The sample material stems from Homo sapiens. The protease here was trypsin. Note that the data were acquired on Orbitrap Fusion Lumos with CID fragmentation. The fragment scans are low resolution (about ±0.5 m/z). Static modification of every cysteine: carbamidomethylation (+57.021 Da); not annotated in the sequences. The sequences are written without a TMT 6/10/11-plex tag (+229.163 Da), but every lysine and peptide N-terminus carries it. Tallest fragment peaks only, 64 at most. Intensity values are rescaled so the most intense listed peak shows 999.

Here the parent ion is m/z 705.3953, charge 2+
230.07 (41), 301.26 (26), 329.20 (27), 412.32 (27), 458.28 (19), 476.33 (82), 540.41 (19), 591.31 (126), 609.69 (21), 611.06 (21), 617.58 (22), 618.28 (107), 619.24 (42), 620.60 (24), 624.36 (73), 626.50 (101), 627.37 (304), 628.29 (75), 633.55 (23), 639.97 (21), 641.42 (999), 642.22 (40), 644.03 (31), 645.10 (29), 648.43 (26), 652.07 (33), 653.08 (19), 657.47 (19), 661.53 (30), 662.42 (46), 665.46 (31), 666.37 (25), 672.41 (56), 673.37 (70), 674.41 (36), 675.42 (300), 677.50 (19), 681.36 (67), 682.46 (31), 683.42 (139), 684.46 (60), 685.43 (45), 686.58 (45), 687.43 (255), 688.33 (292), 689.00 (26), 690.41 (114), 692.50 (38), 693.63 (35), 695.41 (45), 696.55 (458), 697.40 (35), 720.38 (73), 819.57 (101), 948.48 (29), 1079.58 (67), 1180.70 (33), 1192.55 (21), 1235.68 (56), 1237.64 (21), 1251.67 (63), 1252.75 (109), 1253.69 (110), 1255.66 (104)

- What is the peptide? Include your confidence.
  1) TMEEASKR | 99%

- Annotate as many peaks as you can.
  {"p-H2O++": 696.55, "b3": 591.31, "y4": 690.41, "b7++": 618.28, "y5": 819.57, "b4": 720.38, "y4-NH3": 673.37, "y7": 1079.58, "b7": 1235.68, "y4-H2O": 672.41, "y4-NH3 iso1": 674.41, "y6": 948.48}

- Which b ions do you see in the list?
  b3, b4 and b7.

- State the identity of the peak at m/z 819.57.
  The identity of the m/z 819.57 peak is y5: the last 5 residues (EASKR), charge 1+.